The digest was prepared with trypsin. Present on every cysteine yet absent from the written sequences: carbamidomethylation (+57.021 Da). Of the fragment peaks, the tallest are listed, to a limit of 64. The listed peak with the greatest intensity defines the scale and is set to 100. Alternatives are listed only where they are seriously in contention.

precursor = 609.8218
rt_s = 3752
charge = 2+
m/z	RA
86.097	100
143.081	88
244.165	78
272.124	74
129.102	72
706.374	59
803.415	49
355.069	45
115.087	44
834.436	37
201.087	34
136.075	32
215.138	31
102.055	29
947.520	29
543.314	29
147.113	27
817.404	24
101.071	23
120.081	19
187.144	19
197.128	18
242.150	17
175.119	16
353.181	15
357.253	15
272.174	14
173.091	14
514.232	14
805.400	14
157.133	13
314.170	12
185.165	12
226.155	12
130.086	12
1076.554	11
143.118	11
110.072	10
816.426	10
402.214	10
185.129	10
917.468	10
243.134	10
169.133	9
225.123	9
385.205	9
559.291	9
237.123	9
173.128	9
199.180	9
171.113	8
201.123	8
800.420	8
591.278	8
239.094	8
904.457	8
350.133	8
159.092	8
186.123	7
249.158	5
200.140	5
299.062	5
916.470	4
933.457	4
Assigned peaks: y1+ = 147.113; y2+ = 244.165; y3+ = 357.253; y5+ = 543.314; y6+ = 706.374; y7+ = 834.436; y8+ = 947.520; y9+ = 1076.554; b2+ = 143.081; b3+ = 272.124; b4+ = 385.205; y1-H2O+ = 129.102; y1-NH3+ = 130.086; y2-H2O+ = 226.155; y7-H2O+ = 816.426; y7-NH3+ = 817.404; a2+ = 115.087; AE-CO internal = 173.091; AE internal = 201.087; EL-CO internal = 215.138; EL-H2O internal = 225.123; LQ internal = 242.150; EL internal = 243.134; AEL internal = 314.170; YGE internal = 350.133; Imm-L/I = 86.097; Imm-Q = 101.071; Imm-E = 102.055; Imm-Y = 136.075
Putative IDs:
#1 AAELQYGELPK | 0.99
Modified residues: none | Mass error: -0.1 ppm | Explained intensity: 69% | Bonds covered: 8 of 10 | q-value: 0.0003 | Precursor neutral mass: 1217.629 Da | Order not shown by the fragments: G7-E8